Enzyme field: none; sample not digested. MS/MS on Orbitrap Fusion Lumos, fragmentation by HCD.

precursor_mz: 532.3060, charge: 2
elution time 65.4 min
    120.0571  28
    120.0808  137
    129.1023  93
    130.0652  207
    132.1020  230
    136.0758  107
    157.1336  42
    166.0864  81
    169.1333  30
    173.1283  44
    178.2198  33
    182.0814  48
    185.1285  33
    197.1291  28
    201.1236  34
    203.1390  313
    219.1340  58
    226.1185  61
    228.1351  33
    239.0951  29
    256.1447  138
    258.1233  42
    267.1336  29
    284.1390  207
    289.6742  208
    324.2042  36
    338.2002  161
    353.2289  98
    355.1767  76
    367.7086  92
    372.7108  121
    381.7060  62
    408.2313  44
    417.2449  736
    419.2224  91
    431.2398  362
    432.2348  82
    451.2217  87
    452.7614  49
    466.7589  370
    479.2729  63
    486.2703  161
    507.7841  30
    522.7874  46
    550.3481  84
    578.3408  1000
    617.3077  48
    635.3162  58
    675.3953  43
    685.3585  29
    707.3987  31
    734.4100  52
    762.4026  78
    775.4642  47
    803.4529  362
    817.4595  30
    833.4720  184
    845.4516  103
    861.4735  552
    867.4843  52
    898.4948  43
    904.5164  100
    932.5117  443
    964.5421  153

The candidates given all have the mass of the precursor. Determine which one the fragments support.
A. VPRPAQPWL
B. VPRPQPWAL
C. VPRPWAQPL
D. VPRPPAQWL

Selected: B, VPRPQPWAL. Looking at matched b and y ions, we get 7 for A, 15 for B, 8 for C and 7 for D.

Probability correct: 0.99
Peak labels: 132.1020 -> y1 +L, 203.1390 -> y2 +A, 486.2703 -> y4 +PW, 867.4843 -> y7 +RPQ, 964.5421 -> y8 +P, 197.1291 -> b2 +VP, 353.2289 -> b3 +R, 578.3408 -> b5 +PQ, 289.6742 -> b5²⁺, 675.3953 -> b6 +P, 338.2002 -> b6²⁺, 861.4735 -> b7 +W, 431.2398 -> b7²⁺, 932.5117 -> b8 +A, 466.7589 -> b8²⁺, 185.1285 -> y2-H2O, 169.1333 -> a2, 550.3481 -> a5, 904.5164 -> a8, 226.1185 -> int PQ, 256.1447 -> int PW-CO, 258.1233 -> int WA, 284.1390 -> int PW, 355.1767 -> int PWA, 479.2729 -> int PRPQ, 762.4026 -> int PRPQPW